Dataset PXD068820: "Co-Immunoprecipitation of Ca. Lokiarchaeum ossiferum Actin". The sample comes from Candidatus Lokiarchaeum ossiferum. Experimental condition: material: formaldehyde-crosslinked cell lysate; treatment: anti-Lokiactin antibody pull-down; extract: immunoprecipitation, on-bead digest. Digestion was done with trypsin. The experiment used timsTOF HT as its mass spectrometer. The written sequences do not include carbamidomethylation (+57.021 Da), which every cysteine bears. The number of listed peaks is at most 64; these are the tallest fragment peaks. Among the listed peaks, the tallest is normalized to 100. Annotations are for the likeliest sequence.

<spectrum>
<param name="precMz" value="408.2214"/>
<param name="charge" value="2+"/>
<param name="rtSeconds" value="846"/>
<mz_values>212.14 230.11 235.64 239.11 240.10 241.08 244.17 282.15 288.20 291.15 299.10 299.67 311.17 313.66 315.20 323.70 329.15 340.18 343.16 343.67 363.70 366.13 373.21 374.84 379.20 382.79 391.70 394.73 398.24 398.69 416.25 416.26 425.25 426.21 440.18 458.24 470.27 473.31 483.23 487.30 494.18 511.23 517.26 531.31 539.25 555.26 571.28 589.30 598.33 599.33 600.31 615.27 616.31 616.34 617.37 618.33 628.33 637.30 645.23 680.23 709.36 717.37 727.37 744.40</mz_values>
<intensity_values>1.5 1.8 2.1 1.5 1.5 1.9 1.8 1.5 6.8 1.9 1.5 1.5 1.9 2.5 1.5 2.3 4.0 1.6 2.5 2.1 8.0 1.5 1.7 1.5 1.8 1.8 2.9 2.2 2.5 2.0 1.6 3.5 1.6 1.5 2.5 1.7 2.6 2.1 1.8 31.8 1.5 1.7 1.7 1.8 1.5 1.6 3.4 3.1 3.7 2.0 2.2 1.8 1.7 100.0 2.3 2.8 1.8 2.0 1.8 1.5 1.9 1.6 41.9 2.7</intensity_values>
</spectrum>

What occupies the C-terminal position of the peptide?
That is arginine (R).

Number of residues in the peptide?
Peptide length = 7 residues.

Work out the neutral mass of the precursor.
814.428 Da, found by subtracting 1.00728 from the m/z and multiplying the difference by 2.

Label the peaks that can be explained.
m/z 288.20: y2
m/z 416.26: y3
m/z 487.30: y4
m/z 616.34: y5
m/z 744.40: y6
m/z 329.15: b3
m/z 470.27: y4-NH3
m/z 235.64: y4-NH3++
m/z 598.33: y5-H2O
m/z 299.67: y5-H2O++
m/z 727.37: y6-NH3
m/z 363.70: y6-H2O++

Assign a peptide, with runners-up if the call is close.
1. AQEAQLR: high, 99%

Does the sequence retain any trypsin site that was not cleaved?
None were missed.